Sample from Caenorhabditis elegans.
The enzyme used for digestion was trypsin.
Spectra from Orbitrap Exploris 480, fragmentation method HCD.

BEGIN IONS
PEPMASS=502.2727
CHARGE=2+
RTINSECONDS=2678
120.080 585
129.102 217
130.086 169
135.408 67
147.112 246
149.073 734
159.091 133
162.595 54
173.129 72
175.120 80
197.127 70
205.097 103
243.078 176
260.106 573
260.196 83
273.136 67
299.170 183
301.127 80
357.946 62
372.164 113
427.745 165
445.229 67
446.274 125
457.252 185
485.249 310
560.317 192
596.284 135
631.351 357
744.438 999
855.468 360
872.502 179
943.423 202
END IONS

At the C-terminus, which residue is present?
K, lysine.

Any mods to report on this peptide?
No reportable modification.

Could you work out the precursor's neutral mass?
1002.531 Da, found by subtracting 1.00728 from the m/z and multiplying the difference by 2.

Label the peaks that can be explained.
147.112 y_1, 260.196 y_2, 446.274 y_3, 560.317 y_4, 631.351 y_5, 744.438 y_6, 872.502 y_7, 260.106 b_2, 129.102 y_1-18, 130.086 y_1-17, 855.468 y_7-17, 243.078 b_2-17, 299.170 int LAN, 301.127 int NW, 372.164 int ANW, 485.249 int LANW, 159.091 Imm-W

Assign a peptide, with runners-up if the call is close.
MQLANWIK, probability 99%

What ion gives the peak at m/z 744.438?
The peak at m/z 744.438 is assigned to y_6, which represents the last 6 residues (LANWIK), charge 1+.

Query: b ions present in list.
b2.

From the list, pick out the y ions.
y1, y2, y3, y4, y5, y6 and y7.

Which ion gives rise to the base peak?
That's y_6 at m/z 744.438, in other words the last 6 residues (LANWIK), charge 1+.